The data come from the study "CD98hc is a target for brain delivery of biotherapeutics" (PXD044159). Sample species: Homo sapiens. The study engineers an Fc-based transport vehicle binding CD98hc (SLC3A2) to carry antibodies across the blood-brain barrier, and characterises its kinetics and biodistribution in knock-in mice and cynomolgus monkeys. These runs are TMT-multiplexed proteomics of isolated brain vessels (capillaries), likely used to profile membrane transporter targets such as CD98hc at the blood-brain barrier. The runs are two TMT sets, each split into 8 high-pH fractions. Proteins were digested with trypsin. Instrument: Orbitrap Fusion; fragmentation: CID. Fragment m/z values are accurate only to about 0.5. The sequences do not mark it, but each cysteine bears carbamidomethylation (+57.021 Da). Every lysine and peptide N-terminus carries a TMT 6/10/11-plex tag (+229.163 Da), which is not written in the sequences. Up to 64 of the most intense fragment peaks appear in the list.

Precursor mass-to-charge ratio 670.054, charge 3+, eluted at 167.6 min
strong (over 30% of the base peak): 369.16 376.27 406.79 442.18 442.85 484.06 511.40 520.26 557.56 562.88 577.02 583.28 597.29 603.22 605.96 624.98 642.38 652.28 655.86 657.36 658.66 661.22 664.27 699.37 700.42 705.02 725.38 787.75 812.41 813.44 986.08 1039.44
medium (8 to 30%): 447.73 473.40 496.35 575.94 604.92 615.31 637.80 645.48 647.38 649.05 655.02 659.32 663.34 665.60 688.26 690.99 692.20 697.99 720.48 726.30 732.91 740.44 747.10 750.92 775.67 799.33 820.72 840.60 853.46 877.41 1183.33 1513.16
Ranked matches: {"VEQLLASSLLQLDHGR": "99%"}
Modifications: only the fixed ones | Share of listed intensity explained: 33% | Organism: Homo sapiens
Fragment ions:
mz,ion
369.16,y3 +HGR
484.06,y4 +D
597.29,y5 +L
725.38,y6 +Q
655.86,y12++
840.60,y15++ +EQL
699.37,b4
812.41,b5 +L
642.38,b10++
820.72,b13++ +QLD
577.02,b9-H2O++
520.26,y9++ or b8-H2O++
664.27,p-H2O+++
700.42,b4 M+1
726.30,y6 M+1